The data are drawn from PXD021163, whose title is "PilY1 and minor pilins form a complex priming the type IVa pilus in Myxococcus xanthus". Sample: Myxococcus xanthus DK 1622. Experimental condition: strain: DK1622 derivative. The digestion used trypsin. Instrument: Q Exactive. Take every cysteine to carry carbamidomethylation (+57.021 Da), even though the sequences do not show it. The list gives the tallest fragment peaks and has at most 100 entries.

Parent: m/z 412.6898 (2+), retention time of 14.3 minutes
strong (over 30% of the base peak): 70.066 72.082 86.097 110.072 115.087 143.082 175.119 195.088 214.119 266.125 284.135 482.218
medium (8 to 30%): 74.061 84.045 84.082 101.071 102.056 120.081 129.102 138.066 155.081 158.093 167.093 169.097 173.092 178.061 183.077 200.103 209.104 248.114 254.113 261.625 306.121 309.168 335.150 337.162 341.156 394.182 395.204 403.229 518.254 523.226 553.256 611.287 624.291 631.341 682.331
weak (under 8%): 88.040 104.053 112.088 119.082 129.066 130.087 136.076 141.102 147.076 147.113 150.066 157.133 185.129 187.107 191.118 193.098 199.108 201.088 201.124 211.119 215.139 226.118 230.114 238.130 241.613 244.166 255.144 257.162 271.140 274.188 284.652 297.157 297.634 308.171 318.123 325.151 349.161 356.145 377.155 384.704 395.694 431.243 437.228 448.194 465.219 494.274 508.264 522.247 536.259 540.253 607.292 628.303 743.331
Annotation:
y1	175.119
y2	335.150
y3	482.218
y4	553.256
y5	624.291
b2	201.088
y1-NH3	158.093
y2-NH3	318.123
b2-H2O	183.077
b3-H2O	254.113
b4-H2O	325.151
a1	102.056
a2	173.092
imm. E-H2O	84.045
imm. R-NH3	112.088
imm. F	120.081
Putative IDs:
#1 EAAAFCR - 0.99
Mods: only the fixed ones | Elemental formula: C34H53N11O11S | Calculated monoisotopic mass: 823.3647 Da | Intensity explained: 17% | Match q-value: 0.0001 | Organism: Myxococcus xanthus
Another precursor seems to contribute: GHLDLDR, 2+, precursor 413.21. Ions: b2 195.088, b3 308.171, y3 403.229, y4 518.254, y5 631.341